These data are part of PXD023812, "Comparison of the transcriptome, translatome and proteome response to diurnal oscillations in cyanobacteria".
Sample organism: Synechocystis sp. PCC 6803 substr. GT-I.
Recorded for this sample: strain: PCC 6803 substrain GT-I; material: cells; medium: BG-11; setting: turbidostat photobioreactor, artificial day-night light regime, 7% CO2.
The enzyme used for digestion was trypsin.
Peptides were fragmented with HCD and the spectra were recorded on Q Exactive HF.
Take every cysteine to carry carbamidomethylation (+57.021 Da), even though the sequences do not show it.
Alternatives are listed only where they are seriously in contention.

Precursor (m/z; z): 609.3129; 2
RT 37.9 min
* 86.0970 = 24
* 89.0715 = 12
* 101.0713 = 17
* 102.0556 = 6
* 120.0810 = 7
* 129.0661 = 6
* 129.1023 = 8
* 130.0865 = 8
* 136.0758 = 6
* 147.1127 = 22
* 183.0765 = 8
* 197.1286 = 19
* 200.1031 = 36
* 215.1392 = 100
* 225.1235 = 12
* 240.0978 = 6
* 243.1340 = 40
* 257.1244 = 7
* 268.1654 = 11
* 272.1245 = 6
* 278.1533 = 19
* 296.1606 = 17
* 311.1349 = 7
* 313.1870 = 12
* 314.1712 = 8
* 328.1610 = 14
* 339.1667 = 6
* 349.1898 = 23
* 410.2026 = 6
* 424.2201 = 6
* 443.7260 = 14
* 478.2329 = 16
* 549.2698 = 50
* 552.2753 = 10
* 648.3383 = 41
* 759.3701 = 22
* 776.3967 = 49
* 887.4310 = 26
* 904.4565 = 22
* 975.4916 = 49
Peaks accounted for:
- imm. L/I, 86.0970
- imm. Q, 101.0713
- a1, 102.0556
- y1-H2O, 129.1023
- y1-NH3, 130.0865
- y1, 147.1127
- int(AQ), 200.1031
- a2, 215.1392
- b2-H2O, 225.1235
- b2, 243.1340
- int(QQ), 257.1244
- int(AEA), 272.1245
- y2, 278.1533
- b3-H2O, 296.1606
- int(LAQ), 313.1870
- b3, 314.1712
- int(AQQ), 328.1610
- y3, 349.1898
- b4-H2O, 424.2201
- y8-H2O 2+, 443.7260
- y4, 478.2329
- y5, 549.2698
- b5-H2O, 552.2753
- y6, 648.3383
- y7-NH3, 759.3701
- y7, 776.3967
- y8-NH3, 887.4310
- y8, 904.4565
- y9, 975.4916
Shortlist:
  ELAQQVAEAMK	almost certain, 99%
Mass error: -0.8 ppm; Bond coverage: 9 of 10; Protein match: RNA helicase CrhR (crhR, Q55804); Residues: 85-95; Species: Synechocystis sp.; Measured neutral mass: 1216.611 Da; Residues whose order the peaks leave open: E1-L2